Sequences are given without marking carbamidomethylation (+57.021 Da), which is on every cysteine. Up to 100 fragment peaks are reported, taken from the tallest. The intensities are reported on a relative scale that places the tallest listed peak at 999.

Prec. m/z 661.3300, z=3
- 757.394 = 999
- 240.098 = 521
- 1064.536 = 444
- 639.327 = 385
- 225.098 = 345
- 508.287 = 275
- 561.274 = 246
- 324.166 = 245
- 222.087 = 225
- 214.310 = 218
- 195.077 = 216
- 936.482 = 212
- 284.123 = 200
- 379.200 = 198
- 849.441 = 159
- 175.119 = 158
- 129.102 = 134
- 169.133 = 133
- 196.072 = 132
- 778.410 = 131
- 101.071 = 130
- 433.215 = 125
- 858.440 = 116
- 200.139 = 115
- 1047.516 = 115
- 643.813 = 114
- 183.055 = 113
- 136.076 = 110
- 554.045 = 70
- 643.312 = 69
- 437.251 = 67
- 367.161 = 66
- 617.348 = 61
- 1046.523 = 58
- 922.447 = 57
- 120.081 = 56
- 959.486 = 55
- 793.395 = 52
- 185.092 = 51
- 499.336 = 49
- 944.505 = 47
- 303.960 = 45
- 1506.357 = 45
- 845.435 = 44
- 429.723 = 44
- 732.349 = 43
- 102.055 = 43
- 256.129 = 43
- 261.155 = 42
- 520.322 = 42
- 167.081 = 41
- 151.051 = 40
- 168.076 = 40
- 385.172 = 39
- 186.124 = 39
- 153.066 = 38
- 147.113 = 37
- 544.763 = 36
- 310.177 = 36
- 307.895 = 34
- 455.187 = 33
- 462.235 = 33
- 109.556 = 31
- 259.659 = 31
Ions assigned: {"Imm-Q": 101.071, "Imm-E": 102.055, "y1+": 175.119, "b2+": 225.098, "int PGE": 284.123, "b3+": 324.166, "y7++": 379.200, "int PGET": 385.172, "y8++": 429.723, "y4+": 433.215, "b4+": 437.251, "b5+": 508.287, "y5+": 561.274, "b6+": 639.327, "y6-NH3+": 643.312, "y7+": 757.394, "b8+": 793.395, "y8+": 858.440, "b9+": 922.447, "y9+": 959.486}
Candidates, best first:
#1 SHVLAMPGETTTPVQGSNR (firm, 99%)
PTMs: none | Formula: C82H136N26O29S | Theoretical neutral mass: 1980.9687 Da | Mass error: -0.3 ppm | Explained intensity: 47% | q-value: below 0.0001 | Measured neutral mass: 1980.968 Da

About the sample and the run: The sample was taken from Mus musculus. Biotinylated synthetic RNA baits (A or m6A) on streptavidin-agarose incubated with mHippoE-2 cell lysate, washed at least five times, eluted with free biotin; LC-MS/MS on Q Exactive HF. Recorded for this sample: strain: mHippoE-2; material: hippocampal cell line lysate; extract: RNA pulldown, streptavidin-agarose, biotin elution. Enzyme used for proteolysis: trypsin. Mass spectrometer: Q Exactive HF.